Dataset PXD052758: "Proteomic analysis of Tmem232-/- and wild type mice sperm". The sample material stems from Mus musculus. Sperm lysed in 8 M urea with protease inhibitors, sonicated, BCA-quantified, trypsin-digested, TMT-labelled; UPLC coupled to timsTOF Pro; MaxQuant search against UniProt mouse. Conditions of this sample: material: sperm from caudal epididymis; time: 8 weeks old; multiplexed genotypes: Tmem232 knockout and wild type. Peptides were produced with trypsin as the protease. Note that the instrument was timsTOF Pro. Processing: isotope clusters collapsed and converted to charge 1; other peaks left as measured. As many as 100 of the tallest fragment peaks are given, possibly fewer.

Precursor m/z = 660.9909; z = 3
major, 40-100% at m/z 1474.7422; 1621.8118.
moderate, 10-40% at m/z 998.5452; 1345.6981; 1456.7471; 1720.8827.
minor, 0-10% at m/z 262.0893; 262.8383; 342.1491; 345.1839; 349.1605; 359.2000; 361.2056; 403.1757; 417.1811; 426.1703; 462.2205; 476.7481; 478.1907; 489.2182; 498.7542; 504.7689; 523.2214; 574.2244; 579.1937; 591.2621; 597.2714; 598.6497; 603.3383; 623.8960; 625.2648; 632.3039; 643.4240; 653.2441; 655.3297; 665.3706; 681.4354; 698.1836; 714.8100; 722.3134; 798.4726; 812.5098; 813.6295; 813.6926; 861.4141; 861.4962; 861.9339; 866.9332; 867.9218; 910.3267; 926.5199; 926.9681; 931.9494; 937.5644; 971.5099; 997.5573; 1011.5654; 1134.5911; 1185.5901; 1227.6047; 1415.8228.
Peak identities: b3-H2O+ 342.1491 | int GGPH 349.1605 | y3+ 359.2000 | b4-H2O+ 489.2182 | y8+ 997.5573 | y9+ 1134.5911 | y12+ 1345.6981 | y13-H2O+ 1456.7471 | y13+ 1474.7422 | y14+ 1621.8118 | y15+ 1720.8827
Best candidate: EMVFEGGPHPWILEPSR
How sure: 90%
Elemental formula: C91H133N23O25S
Calculated mass: 1979.9564 Da
Precursor mass error: -2.8 ppm
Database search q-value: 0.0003
Species: Mus musculus
Measured neutral mass: 1979.951 Da
Residues the ladder does not order: E1-M2, G6-P8, P10-E14, P15-R17